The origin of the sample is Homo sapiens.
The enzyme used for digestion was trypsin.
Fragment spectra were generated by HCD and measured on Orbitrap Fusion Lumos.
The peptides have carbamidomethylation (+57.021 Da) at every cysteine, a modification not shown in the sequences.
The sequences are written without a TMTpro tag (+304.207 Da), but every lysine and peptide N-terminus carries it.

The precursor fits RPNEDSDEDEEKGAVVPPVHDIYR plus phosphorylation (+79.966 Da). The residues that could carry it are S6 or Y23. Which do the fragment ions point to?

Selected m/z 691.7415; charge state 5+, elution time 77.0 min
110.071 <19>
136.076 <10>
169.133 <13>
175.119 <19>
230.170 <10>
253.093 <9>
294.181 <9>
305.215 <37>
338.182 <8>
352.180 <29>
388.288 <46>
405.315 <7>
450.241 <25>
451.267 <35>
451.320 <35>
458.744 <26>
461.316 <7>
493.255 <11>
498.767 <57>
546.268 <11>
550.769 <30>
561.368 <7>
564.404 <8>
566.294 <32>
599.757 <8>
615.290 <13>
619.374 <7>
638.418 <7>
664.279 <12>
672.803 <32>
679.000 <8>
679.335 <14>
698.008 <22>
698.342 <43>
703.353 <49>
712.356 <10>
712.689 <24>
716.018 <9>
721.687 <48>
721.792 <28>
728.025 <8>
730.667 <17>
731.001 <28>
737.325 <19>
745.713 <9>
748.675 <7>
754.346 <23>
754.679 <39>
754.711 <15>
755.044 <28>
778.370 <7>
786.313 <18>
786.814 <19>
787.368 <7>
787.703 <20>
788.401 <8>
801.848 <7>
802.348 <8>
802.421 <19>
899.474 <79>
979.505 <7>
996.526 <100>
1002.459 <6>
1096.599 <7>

A modification at S6 accounts for y8++ at 498.767, y7 at 899.474 and y8 at 996.526, whereas one at Y23 does not. Answer: S6 (RPNEDS[Phospho]DEDEEKGAVVPPVHDIYR).

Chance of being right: 0.99
Annotated peaks: 110.071 [imm. H]; 136.076 [imm. Y]; 175.119 [y1]; 253.093 [int(HD)]; 294.181 [int(VPP)]; 305.215 [cleaved tag]; 338.182 [y2]; 352.180 [y5++]; 450.241 [y7++]; 451.267 [y3]; 458.744 [b5++]; 461.316 [b1]; 493.255 [b6-H3PO4++]; 498.767 [y8++]; 546.268 [int(PPVHD)]; 550.769 [b7-H3PO4++]; 561.368 [int(KGA)]; 566.294 [y4]; 599.757 [b7++]; 615.290 [b8-H3PO4++]; 619.374 [int(EKG)]; 664.279 [b8++]; 672.803 [b9-H3PO4++]; 703.353 [y5]; 721.792 [b9++]; 730.667 [b13+++]; 731.001 [b13+++ isotope]; 737.325 [b10-H3PO4++]; 754.346 [b14+++]; 754.679 [b14+++ isotope]; 786.313 [b10++]; 786.814 [b10++ isotope]; 787.368 [b15+++]; 801.848 [b11-H3PO4++]; 802.348 [b11-H3PO4++ isotope]; 802.421 [y6]; 899.474 [y7]; 979.505 [y8-NH3]; 996.526 [y8]